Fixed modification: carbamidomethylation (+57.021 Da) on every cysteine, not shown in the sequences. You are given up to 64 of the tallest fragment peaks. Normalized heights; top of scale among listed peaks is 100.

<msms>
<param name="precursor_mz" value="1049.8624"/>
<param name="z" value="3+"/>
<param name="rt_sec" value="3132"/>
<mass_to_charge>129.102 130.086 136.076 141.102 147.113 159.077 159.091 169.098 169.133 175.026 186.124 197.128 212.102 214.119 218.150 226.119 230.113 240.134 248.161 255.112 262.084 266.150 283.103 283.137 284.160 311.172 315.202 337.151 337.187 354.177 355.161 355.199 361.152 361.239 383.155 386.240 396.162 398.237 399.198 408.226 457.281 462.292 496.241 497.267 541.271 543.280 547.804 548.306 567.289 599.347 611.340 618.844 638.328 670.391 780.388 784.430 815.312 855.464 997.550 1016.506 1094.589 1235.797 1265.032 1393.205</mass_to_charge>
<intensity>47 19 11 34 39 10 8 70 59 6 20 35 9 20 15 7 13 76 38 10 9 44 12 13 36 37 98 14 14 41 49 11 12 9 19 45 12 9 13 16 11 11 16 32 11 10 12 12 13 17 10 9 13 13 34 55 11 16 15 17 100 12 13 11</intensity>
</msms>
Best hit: NVTDLIM[+15.9949]NVGAGGGGGGAPVSAAAPAAAGGAAAAAPAK [probable, 90%]
Modifications: oxidation on M7
Elemental formula: C132H219N41O46S
Calculated mass: 3146.5779 Da
Precursor error: -4.0 ppm
Matched intensity: 55%
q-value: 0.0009
Measured neutral mass: 3146.565 Da
Order not shown by the fragments: N1-V2, T3-L5, I6-V9, G10-A22
Peak assignments: y1-H2O at 129.102; y1-NH3 at 130.086; y1 at 147.113; a2 at 186.124; internal SAA-H2O at 212.102; b2 at 214.119; y2 at 218.150; internal GAP at 226.119; internal SAA at 230.113; internal AAP at 240.134; internal PVS-H2O at 266.150; internal GGAP at 283.137; internal PVS at 284.160; internal AAAP at 311.172; y3 at 315.202; internal APVS at 355.199; internal M[+15.9949]NV at 361.152; y4 at 386.240; y5 at 457.281; b5 at 543.280; y14++ at 547.804; y14++ isotope at 548.306; y7 at 599.347; y16++ at 618.844; y8 at 670.391; y10 at 784.430; y11 at 855.464; y13 at 997.550; b9 at 1016.506; y14 at 1094.589

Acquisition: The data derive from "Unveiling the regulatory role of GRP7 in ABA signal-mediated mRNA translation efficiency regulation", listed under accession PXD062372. Taxon: Arabidopsis thaliana. Sample details: material: seedlings, 3 days old; strain: Col-0; genotype: pACTIN2::FLAG-eL18y transgenic; extract: anti-FLAG immunoprecipitate; method: in-gel digest, nanoLC-MS/MS Q Exactive. Cleaved with trypsin. Precursors were fragmented using HCD.